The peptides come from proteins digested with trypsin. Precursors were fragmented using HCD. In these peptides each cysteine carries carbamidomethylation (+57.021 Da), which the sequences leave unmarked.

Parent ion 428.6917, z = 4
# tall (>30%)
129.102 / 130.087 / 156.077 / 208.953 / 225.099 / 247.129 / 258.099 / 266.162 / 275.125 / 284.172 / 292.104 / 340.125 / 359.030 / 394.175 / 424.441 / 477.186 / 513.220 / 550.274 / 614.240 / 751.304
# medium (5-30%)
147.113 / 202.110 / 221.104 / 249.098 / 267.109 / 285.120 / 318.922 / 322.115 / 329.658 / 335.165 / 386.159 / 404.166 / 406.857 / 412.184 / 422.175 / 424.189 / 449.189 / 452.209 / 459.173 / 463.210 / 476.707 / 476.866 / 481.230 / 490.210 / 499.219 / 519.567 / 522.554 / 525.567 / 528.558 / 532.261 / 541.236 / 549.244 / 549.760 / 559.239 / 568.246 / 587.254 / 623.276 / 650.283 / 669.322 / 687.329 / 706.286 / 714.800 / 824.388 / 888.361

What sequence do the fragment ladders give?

A neutral mass of 1710.738 Da follows from the precursor at m/z 428.6917 with charge 4+.

We read the y series from the C-terminus, starting from water plus a proton (19.018):
y1 147.113: +128.095 = K
y2 284.172: +137.059 = H
y4 550.274: +266.102 = a gap that fits E + H (order open)
y5 687.329: +137.055 = H
y6 824.388: +137.059 = H
Final y -> MH+: 887.36 = an unread stretch

We read the b series from the N-terminus, starting from a proton (1.007):
b2 225.099: +224.092 = a gap that fits H + S (order open)
b3 340.125: +115.026 = D
b4 477.186: +137.061 = H
b5 614.240: +137.054 = H
b6 751.304: +137.064 = H
b7 888.361: +137.057 = H

Together the steps give <224.092>DHHHHHH<266.102>HK, with each open stretch written as its mass.

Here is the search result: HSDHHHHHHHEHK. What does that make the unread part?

224.092: HS, 224.091 by calculation
266.102: HE, 266.102 by calculation
The whole peptide comes to 1710.737 Da, against 1710.738 measured.

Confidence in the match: secure
Peak annotations: y1 = 147.113 | y2 = 284.172 | y4 = 550.274 | y5 = 687.329 | y6 = 824.388 | y7(2+) = 481.230 | y8(2+) = 549.760 | y12(3+) = 525.567 | b2 = 225.099 | b3 = 340.125 | b4 = 477.186 | b5 = 614.240 | b6 = 751.304 | b7 = 888.361 | b8(2+) = 513.220 | b10(2+) = 650.283 | b11(2+) = 714.800 | b11(3+) = 476.866 | b12(3+) = 522.554 | y1-H2O = 129.102 | y1-NH3 = 130.087 | y2-H2O = 266.162 | y4-H2O = 532.261 | y5-H2O = 669.322 | y5-H2O(2+) = 335.165 | b3-H2O = 322.115 | b4-H2O = 459.173 | a4 = 449.189 | p-H2O(4+) = 424.189 | p-NH3(4+) = 424.441 | internal-HH-CO = 247.129 | internal-HE-H2O = 249.098 | internal-HE = 267.109 | internal-HH = 275.125 | internal-HHE-H2O = 386.159 | internal-HHE = 404.166 | internal-HHH = 412.184 | internal-HHHH = 549.244